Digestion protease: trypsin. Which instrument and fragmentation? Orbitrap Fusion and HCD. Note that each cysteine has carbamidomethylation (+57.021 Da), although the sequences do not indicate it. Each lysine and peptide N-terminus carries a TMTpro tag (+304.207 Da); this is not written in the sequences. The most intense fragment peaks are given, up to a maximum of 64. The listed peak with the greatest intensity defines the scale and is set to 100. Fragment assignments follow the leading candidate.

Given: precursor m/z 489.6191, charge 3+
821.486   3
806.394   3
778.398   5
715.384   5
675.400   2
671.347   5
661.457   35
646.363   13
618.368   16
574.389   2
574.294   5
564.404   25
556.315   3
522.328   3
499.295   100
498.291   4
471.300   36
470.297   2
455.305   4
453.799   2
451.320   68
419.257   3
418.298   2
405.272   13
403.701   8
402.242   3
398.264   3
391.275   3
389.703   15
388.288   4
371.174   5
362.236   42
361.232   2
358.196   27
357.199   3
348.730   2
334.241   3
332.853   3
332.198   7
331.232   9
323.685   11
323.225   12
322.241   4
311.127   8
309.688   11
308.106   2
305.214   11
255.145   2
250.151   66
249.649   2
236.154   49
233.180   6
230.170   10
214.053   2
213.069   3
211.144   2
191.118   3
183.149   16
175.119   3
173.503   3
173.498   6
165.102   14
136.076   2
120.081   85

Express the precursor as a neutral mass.
It comes to 1465.835 Da, via (m/z − 1.00728) × 3.

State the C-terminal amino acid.
The residue is lysine (K).

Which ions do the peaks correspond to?
499.295 b2, 120.081 imm(F), 451.320 y1, 250.151 b2++, 362.236 b1, 471.300 a2, 661.457 y3, 564.404 y2, 183.149 internal-PI-CO, 618.368 a3, 646.363 b3, 323.685 b3++, 305.214 tag ion, 331.232 y3++, 403.701 b4++, 371.174 internal-CPI, 778.398 a4, 821.486 y4, 806.394 b4, 334.241 a1, 211.144 internal-PI, 308.106 internal-FC

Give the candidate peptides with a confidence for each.
GHFCPIK - fairly confident, 95%

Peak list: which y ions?
y1, y2, y3 and y4.

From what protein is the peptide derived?
TIAM Rac1 associated GEF 2 (Tiam2, D3ZMS5), residues 1643 to 1649.

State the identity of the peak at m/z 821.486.
What appears at m/z 821.486 is y4, namely the last 4 residues (CPIK), charge 1+.

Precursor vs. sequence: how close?
The error is -0.4 ppm relative to the theoretical m/z of 489.6193.